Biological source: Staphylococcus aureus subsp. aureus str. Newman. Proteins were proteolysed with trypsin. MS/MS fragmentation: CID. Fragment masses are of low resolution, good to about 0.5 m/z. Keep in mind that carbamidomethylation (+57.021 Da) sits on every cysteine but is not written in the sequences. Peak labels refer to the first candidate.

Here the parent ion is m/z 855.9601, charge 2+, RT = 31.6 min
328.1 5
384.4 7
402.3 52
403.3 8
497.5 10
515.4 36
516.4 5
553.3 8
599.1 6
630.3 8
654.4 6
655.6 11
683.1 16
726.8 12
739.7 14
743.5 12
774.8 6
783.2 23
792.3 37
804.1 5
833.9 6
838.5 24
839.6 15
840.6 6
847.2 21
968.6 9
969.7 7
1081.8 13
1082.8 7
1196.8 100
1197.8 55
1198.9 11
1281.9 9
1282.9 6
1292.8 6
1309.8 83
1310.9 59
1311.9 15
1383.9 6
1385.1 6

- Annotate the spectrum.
  - y4, 402.3
- y5, 515.4
- y6, 630.3
- y7, 743.5
- y13, 1383.9
- b3, 328.1
- b5, 553.3
- b6, 654.4
- b9, 968.6
- b10, 1081.8
- b11, 1196.8
- b11++, 599.1
- b12, 1309.8
- b12++, 655.6
- b14++, 739.7
- b15++, 783.2
- y4-H2O, 384.4
- y5-H2O, 497.5
- b12-NH3, 1292.8
- p-H2O++, 847.2
- y4 13C, 403.3
- y5 13C, 516.4
- b9 13C, 969.7
- b10 13C, 1082.8
- b11 13C, 1197.8
- b12 13C, 1310.9
- y13 13C, 1385.1

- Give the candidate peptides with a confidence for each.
  GRNPQTGKEIDIPASK
Match probability: 99%
Lower-ranked matches: -

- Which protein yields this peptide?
  DNA-binding protein HU (hup, Q99U17), residues 60 to 75.

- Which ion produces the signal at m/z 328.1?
  Peak m/z 328.1 -> b3: the first 3 residues (GRN), charge 1+.